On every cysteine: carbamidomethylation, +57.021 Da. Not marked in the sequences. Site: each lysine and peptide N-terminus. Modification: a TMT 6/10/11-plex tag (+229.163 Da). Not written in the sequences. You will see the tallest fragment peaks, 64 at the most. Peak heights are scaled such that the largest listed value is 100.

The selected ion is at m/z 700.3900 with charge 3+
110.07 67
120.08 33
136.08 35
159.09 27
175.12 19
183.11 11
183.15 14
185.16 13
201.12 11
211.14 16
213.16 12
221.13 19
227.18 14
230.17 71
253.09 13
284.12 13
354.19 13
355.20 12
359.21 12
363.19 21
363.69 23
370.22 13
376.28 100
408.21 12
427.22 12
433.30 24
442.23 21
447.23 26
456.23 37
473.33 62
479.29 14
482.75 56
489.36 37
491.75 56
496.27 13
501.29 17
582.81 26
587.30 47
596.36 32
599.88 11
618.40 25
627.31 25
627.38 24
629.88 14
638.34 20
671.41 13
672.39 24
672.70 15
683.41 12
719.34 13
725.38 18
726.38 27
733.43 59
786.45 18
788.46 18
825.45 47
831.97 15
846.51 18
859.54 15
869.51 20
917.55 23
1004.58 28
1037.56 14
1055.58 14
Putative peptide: VDGHSWALSAIDELK
Est. probability: 0.99
Next best: none
Modifications: only the fixed ones
Mass error: +0.8 ppm
Intensity explained: 48%
Backbone bonds with an ion: 12 of 14
Source protein: Nucleoporin 155 (NUP155, A0ABI7ZY25)
Protein positions: 454-468
Species: Felis catus
Neutral mass: 2098.148 Da
Stretches of unproven order: V1-G3
Annotation:
- 110.07: imm. H
- 159.09: imm. W
- 183.11: LS-H2O internal
- 201.12: LS internal
- 230.17: cleaved tag
- 354.19: b5-H2O++
- 363.19: b5++
- 376.28: y1
- 447.23: b6-H2O++
- 456.23: b6++
- 482.75: b7-H2O++
- 489.36: y2
- 491.75: b7++
- 501.29: b3
- 582.81: b9-H2O++
- 618.40: y3
- 638.34: b4
- 725.38: b5
- 733.43: y4
- 846.51: y5
- 917.55: y6
- 1004.58: y7

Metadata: The sample was sourced from Felis catus. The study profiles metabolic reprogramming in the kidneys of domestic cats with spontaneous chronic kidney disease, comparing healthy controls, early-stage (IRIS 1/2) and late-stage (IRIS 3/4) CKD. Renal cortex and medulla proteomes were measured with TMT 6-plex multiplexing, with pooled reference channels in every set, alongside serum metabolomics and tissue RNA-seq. The sample: material: kidney medulla. Proteolysis was carried out with trypsin. The instrument used was Orbitrap Fusion Lumos.